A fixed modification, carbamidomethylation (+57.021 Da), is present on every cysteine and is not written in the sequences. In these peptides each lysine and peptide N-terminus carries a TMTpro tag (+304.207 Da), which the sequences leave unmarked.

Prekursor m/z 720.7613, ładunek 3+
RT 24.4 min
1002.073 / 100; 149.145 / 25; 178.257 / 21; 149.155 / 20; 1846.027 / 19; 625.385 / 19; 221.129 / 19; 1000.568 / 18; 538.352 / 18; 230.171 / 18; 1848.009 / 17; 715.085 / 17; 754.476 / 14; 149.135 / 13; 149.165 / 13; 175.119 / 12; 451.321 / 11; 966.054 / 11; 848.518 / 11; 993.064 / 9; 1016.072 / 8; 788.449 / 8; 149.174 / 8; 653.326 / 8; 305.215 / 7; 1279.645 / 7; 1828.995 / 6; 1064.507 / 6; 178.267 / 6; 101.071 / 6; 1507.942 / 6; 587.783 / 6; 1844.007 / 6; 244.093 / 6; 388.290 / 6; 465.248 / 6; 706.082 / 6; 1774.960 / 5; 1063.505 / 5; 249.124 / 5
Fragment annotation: y1 +R at 175.119, y7 at 1507.942, y7++ at 754.476, y9++ +ST at 848.518, b1 +C at 465.248, b3 +ST at 653.326, p-NH3+++ at 715.085, cleaved tag at 305.215
Interpretation: CSTPEEIKKR
Match probability: 0.90
Close rivals: none close
Modified residues: only the fixed ones
Chemical formula: C75[13C]21H165N19[15N]6O27S
Calculated monoisotopic mass: 2159.2554 Da
Precursor error: +3.1 ppm
Backbone bonds with an ion: 3 of 9
Protein's organism: Mus musculus
Order not fixed by the main ion series: S2-T3, P4-K9

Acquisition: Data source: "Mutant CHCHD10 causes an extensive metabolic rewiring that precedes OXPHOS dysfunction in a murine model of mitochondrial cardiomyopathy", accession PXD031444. The sample originates from Mus musculus. Sample conditions: material: heart. Enzyme: trypsin. The instrument was Orbitrap Fusion Lumos, and the fragmentation method was HCD.